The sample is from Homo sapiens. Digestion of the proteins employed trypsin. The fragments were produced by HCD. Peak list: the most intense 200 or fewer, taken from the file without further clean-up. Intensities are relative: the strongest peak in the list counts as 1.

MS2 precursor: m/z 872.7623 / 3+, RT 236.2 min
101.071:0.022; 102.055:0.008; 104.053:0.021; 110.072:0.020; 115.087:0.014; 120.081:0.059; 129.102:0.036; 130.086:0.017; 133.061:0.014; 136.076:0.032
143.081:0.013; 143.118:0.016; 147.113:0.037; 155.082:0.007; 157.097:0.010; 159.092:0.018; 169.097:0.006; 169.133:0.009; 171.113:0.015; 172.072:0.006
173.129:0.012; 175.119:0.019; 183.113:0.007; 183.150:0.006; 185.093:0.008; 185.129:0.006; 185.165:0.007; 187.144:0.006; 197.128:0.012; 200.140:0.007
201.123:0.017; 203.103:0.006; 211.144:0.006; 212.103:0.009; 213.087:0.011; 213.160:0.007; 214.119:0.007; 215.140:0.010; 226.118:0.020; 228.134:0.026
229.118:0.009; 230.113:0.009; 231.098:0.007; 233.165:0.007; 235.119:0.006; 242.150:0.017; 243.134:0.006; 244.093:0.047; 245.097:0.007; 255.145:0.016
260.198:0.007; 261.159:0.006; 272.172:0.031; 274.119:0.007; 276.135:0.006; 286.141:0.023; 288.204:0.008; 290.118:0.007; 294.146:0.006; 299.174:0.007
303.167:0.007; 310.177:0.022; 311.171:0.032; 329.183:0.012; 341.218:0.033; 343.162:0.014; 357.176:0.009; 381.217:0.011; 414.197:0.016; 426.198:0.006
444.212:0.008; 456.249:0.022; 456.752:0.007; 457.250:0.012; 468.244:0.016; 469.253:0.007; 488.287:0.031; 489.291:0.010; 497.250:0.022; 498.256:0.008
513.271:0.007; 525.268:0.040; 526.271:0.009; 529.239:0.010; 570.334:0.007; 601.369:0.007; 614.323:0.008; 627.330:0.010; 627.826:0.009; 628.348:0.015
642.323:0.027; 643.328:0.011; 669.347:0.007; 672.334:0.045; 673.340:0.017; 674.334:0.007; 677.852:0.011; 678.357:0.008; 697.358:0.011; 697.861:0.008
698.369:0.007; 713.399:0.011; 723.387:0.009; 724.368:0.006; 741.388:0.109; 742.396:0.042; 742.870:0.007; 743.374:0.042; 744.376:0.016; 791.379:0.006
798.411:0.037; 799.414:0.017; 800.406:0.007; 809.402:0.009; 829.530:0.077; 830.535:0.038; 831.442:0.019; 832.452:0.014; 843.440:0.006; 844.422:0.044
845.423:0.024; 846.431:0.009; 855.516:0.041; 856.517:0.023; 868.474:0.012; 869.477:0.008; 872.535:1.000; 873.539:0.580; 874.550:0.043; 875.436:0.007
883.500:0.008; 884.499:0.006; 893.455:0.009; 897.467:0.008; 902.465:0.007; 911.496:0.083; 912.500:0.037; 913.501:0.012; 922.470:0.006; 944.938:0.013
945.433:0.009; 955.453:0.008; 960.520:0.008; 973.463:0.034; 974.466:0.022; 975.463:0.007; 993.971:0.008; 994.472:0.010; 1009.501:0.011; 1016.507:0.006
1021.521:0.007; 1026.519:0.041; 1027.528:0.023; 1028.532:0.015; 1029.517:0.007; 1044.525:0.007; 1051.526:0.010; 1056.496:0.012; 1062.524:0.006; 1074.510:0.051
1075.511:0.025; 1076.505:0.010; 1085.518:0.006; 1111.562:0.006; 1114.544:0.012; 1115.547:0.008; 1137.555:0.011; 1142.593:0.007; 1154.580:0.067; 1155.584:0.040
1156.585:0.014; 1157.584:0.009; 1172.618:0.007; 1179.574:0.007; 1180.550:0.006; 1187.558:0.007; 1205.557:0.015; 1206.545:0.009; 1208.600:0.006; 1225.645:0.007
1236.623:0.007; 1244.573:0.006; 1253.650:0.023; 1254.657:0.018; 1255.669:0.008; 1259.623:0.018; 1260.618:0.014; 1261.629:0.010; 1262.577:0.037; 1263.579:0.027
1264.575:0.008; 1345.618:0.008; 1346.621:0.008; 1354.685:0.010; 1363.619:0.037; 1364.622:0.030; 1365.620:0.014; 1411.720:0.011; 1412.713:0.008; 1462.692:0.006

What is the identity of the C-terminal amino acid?
That is lysine (K).

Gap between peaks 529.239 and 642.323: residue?
They sit 113.084 apart, and that matches leucine or isoleucine (L/I) (residue mass 113.084).

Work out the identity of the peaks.
147.113 y1, 310.177 y2, 381.217 y3, 468.244 y4, 525.268 y5, 672.334 y6, 743.374 y7, 844.422 y8, 973.463 y9, 1074.510 y10, 1205.557 y11, 1262.577 y12, 1363.619 y13, 1462.692 y14, 1044.525 y20^2+, 529.239 b4, 642.323 b5, 741.388 b6, 798.411 b7, 911.496 b8, 456.249 b8^2+, 1026.519 b9, 1154.580 b10, 1253.650 b11, 627.330 b11^2+, 1354.685 b12, 677.852 b12^2+, 1411.720 b13, 129.102 y1-H2O, 130.086 y1-NH3, 414.197 y8-NH3^2+, 955.453 y9-H2O, 1056.496 y10-H2O, 1244.573 y12-H2O, 1345.618 y13-H2O, 723.387 b6-H2O, 724.368 b6-NH3, 1009.501 b9-NH3, 1137.555 b10-NH3, 1236.623 b11-NH3, 669.347 b12-NH3^2+, 697.358 b13-H2O^2+, 230.113 a2, 614.323 a5, 713.399 a6, 883.500 a8, 143.118 int(GL-CO), 157.097 int(VG), 171.113 int(GL), 173.129 int(VT-CO), 183.113 int(VT-H2O), 185.165 int(IV-CO), 200.140 int(QV-CO), 201.123 int(VT), 203.103 int(TE-CO), 213.087 int(TE-H2O), 213.160 int(IV), 228.134 int(QV), 229.118 int(LD), 231.098 int(TE), 244.093 int(DQ), 276.135 int(AFG), 286.141 int(GLD), 290.118 int(TGM), 311.171 int(QVT-H2O), 329.183 int(QVT), 343.162 int(DQV), 357.176 int(LDQ), 444.212 int(DQVT), 101.071 Imm-Q, 102.055 Imm-E, 104.053 Imm-M, 120.081 Imm-F, 136.076 Imm-Y, 245.097 int(DQ) 13C, 456.752 b8^2+ 13C, 526.271 y5 13C, 643.328 b5 13C, 673.340 y6 13C, 678.357 b12^2+ 13C, 697.861 b13-H2O^2+ 13C, 698.369 b13-H2O^2+ 13C2, 742.396 b6 13C, 744.376 y7 13C, 799.414 b7 13C, 845.423 y8 13C, 846.431 y8 13C2, 884.499 a8 13C, 912.500 b8 13C, 913.501 b8 13C2, 974.466 y9 13C, 975.463 y9 13C2, 1027.528 b9 13C, 1028.532 b9 13C2, 1075.511 y10 13C, 1076.505 y10 13C2, 1155.584 b10 13C, 1156.585 b10 13C2, 1157.584 b10 13C3, 1254.657 b11 13C, 1255.669 b11 13C2, 1263.579 y12 13C, 1264.575 y12 13C2, 1346.621 y13-H2O 13C, 1364.622 y13 13C, 1365.620 y13 13C2, 1412.713 b13 13C

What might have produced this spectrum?
[Carbamyl]-DVDRIVGLDQVTGMTETAFGSAYK
How sure: 99%

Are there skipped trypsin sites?
The enzyme failed to cut after R4, giving a count of 1.